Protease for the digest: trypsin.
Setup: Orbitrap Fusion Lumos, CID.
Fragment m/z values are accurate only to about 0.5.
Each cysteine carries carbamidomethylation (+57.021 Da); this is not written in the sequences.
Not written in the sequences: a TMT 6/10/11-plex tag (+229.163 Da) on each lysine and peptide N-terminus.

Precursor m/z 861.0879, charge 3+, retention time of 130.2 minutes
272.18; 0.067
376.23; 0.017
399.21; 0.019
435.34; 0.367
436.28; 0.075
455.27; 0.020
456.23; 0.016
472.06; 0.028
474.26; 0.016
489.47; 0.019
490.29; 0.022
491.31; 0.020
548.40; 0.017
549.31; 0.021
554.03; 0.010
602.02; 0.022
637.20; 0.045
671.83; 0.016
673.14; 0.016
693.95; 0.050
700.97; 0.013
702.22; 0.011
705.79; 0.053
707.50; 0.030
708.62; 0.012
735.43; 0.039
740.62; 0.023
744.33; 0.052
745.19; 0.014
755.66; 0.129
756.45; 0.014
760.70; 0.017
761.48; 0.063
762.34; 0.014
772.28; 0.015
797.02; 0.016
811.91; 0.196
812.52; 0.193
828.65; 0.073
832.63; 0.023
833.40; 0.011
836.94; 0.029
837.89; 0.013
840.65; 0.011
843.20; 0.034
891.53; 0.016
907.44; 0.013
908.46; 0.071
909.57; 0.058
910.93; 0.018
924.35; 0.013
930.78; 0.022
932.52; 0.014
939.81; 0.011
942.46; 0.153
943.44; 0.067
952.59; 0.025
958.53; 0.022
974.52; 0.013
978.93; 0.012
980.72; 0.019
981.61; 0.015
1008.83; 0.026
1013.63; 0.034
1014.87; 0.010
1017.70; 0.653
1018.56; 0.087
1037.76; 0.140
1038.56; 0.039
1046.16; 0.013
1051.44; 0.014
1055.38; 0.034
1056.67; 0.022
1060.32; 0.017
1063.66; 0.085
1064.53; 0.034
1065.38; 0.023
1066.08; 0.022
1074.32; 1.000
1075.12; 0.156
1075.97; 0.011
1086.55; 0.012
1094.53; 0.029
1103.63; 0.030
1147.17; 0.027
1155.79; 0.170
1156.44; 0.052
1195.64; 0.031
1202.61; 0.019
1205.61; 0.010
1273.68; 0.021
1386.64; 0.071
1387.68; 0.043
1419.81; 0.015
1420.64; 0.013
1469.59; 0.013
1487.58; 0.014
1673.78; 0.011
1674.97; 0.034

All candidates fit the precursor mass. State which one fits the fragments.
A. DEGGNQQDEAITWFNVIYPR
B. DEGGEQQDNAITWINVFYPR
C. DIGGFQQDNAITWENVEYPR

A, i.e. DEGGNQQDEAITWFNVIYPR.

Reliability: 0.99
Fragment matches:
| m/z | ion |
|---|---|
| 272.18 | y2 |
| 435.34 | y3 |
| 436.28 | y3 13C |
| 637.20 | b10²⁺ |
| 693.95 | b11²⁺ |
| 735.43 | b12-H2O²⁺ |
| 761.48 | y6 |
| 762.34 | y6 13C |
| 812.52 | y13²⁺ |
| 908.46 | y7 |
| 958.53 | b7 |
| 1017.70 | b16²⁺ |
| 1055.38 | b8-H2O |
| 1074.32 | b17²⁺ |
| 1094.53 | y8 |
| 1155.79 | b18²⁺ |
| 1195.64 | y9 |
| 1273.68 | b10 |
| 1386.64 | b11 |
| 1387.68 | b11 13C |
| 1673.78 | b13 |